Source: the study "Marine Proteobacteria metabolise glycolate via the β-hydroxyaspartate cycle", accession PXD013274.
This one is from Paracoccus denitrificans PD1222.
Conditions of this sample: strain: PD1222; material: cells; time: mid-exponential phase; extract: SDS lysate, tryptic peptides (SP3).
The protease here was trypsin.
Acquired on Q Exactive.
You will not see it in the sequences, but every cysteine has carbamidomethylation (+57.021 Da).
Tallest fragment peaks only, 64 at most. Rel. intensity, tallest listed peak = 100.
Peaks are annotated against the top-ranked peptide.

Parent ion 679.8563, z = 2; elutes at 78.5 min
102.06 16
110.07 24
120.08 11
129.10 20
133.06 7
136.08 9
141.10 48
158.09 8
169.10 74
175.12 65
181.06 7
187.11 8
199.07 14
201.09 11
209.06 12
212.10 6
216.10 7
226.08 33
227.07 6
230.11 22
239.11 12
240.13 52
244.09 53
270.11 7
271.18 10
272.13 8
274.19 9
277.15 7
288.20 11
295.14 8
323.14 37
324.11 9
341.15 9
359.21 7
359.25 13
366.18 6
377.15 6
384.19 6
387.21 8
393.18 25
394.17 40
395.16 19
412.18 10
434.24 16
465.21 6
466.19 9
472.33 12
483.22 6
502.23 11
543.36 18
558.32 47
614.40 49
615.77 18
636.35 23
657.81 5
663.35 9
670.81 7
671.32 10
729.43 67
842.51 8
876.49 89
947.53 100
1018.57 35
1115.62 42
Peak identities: 175.12 = y1, 288.20 = y2, 472.33 = y4, 543.36 = y5, 614.40 = y6, 729.43 = y7, 876.49 = y8, 947.53 = y9, 1018.57 = y10, 1115.62 = y11, 558.32 = y11++, 244.09 = b2, 341.15 = b3, 412.18 = b4, 483.22 = b5, 158.09 = y1-NH3, 271.18 = y2-NH3, 226.08 = b2-H2O, 227.07 = b2-NH3, 323.14 = b3-H2O, 394.17 = b4-H2O, 395.16 = b4-NH3, 465.21 = b5-H2O, 466.19 = b5-NH3, 102.06 = a1, 216.10 = a2, 384.19 = a4, 141.10 = internal PA-CO, 169.10 = internal PA, 212.10 = internal NP, 240.13 = internal PAA, 387.21 = internal PAAF, 502.23 = internal PAAFD, 120.08 = immonium F
Assignment: ENPAAFDAALALR
Confidence: 99%
Precursor error: -0.7 ppm
Explained intensity: 75%
Bonds covered: 10 of 12
Source protein: Serine--tRNA ligase (serS, A1B4S2)
Neutral mass: 1357.698 Da
Order not shown by the fragments: E1-N2, L10-A11